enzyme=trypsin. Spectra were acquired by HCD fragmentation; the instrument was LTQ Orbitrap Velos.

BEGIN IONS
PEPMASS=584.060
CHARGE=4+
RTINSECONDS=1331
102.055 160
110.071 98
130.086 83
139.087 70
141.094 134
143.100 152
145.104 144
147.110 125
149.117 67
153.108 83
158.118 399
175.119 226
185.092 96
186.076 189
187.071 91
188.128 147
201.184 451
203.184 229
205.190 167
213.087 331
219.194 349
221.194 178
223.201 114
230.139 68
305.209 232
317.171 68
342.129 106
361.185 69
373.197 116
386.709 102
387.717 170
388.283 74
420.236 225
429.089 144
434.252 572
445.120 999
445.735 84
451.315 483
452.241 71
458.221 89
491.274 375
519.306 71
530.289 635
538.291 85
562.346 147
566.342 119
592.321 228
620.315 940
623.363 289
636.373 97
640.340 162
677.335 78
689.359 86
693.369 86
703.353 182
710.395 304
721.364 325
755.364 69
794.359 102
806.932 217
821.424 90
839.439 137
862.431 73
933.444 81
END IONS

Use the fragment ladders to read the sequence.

The precursor at m/z 584.060, charge 4+, has a neutral mass of 2332.211 Da.

Reading the y ions from the C-terminus, with water plus a proton (19.018) as the start:
y1 451.315: +432.297 = K(+304.21)
y2 566.342: +115.027 = D
y3 623.363: +57.021 = G
y4 710.395: +87.032 = S
y5 839.439: +129.044 = E
End of the y ladder to MH+: 1493.78 = a stretch that the mass alone does not identify

b series, reading in from the N-terminus, initial value a proton (1.007):
b1 434.252: +433.245 = E with the terminal +304.21
b2 491.274: +57.022 = G
b3 620.315: +129.041 = E
b4 721.364: +101.049 = T
b6 933.444: +212.080 = tentatively D + P, order unknown

From b 933.444, y 839.439 and the neutral mass: 561.34 = tentatively E + K(+304.21), order unknown

Together the steps give (itraq8)-EGET[212.080][561.34]ESGDK(itraq8), with each open stretch written as its mass.

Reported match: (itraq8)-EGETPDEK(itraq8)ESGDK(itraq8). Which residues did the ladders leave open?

- PD: calculated 212.080, observed 212.080
- EK(itraq8): calculated 561.343, observed 561.34
The whole peptide comes to 2332.216 Da, against 2332.211 measured.

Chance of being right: 0.99
What each peak is: 102.055 (imm(E)); 305.209 (intact tag); 342.129 (internal PDE); 434.252 (b(1)); 451.315 (y(1)); 491.274 (b(2)); 538.291 (y(9)+++); 566.342 (y(2)); 592.321 (a(3)); 620.315 (b(3)); 623.363 (y(3)); 636.373 (y(6)++); 693.369 (y(4)-NH3); 703.353 (b(4)-H2O); 710.395 (y(4)); 721.364 (b(4)); 806.932 (y(9)++); 821.424 (y(5)-H2O); 839.439 (y(5)); 933.444 (b(6))